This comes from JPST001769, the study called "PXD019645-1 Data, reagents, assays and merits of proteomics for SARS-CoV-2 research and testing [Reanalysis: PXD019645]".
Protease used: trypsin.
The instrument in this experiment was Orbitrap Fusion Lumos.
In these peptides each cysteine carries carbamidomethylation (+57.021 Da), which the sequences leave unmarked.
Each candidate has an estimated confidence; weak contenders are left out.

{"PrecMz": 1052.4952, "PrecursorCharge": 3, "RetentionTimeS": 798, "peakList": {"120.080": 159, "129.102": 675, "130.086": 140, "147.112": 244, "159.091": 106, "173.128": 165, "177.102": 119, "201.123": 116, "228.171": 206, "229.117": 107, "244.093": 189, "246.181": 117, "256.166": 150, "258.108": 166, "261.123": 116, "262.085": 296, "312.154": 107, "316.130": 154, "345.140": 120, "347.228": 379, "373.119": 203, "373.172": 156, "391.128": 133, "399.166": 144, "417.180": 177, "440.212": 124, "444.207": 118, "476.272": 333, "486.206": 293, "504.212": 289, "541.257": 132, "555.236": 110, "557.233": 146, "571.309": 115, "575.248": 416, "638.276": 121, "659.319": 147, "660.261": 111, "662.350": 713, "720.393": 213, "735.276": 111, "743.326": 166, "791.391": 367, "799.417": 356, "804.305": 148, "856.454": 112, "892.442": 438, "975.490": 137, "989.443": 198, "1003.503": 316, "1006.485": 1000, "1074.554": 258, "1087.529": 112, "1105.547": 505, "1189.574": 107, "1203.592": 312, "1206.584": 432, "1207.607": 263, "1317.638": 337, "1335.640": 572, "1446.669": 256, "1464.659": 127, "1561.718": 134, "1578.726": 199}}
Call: VKVDDLEGFAEGGM(+15.99)IDQETVNTEWETVK
Match probability: 0.99
Modified residues: oxidation on M14; Chemical formula: C136H211N33O51S; Error: -0.5 ppm; Share of listed intensity explained: 77%; Bonds covered: 20 of 27; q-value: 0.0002
What each peak is: 120.08 is imm. F; 129.10 is y1-H2O; 130.09 is y1-NH3; 147.11 is y1; 159.09 is imm. W; 173.13 is int TV-CO; 201.12 is int TV; 228.17 is b2; 229.12 is int DL; 244.09 is int DQ; 246.18 is y2; 258.11 is int QE; 262.09 is int GGM(+15.99); 316.13 is int EW; 345.14 is int NTE; 347.23 is y3; 391.13 is int EGGM(+15.99); 399.17 is int TEW-H2O; 417.18 is int TEW; 444.21 is int ETVN; 476.27 is y4; 504.21 is int M(+15.99)IDQ; 659.32 is b13++; 662.35 is y5; 791.39 is y6; 799.42 is b7; 856.45 is b8; 892.44 is y7; 989.44 is y8-NH3; 1003.50 is b9; 1006.49 is y8; 1074.55 is b10; 1087.53 is y9-H2O; 1105.55 is y9; 1189.57 is y10-NH3; 1203.59 is b11; 1206.58 is y10; 1317.64 is b13; 1335.64 is y11; 1446.67 is b14-H2O; 1464.66 is b14; 1561.72 is y13-NH3; 1578.73 is y13